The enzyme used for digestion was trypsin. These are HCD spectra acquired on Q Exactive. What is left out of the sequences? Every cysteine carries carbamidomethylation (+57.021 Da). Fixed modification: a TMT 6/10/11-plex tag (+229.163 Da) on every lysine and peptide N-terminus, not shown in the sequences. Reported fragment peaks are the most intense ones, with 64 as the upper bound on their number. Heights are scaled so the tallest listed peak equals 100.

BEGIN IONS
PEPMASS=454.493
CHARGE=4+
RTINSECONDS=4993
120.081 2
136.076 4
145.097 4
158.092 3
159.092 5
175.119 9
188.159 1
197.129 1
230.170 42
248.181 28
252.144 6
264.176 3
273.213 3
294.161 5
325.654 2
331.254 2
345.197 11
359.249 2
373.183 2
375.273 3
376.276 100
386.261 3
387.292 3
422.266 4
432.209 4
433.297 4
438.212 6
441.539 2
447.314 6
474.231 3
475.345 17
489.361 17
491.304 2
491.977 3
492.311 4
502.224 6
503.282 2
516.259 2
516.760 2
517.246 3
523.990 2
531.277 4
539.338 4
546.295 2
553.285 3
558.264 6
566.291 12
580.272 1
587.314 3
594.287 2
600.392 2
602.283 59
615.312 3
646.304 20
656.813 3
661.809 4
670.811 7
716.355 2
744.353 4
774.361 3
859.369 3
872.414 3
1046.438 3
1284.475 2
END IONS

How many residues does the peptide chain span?
Peptide length = 11 residues.

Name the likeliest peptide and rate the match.
DWDQTRGDHVK
Certainty: near certain, 99%

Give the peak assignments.
159.092 Imm-W, 230.170 tag ion, 345.197 b1, 359.249 y1-NH3, 376.276 y1, 475.345 y2, 503.282 a2, 516.259 b6++, 516.760 b6++ isotope, 531.277 b2, 602.283 b8++, 646.304 b3, 661.809 b9-H2O++, 670.811 b9++, 774.361 b4

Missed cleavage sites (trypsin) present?
Count: 1. Location: after R6.

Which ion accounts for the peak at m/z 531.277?
Peak at m/z 531.277, assigned b2: the first 2 residues (DW), charge 1+.

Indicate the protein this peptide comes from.
Tyrosine-protein kinase Fgr (FGR, P09769), residues 186 to 196.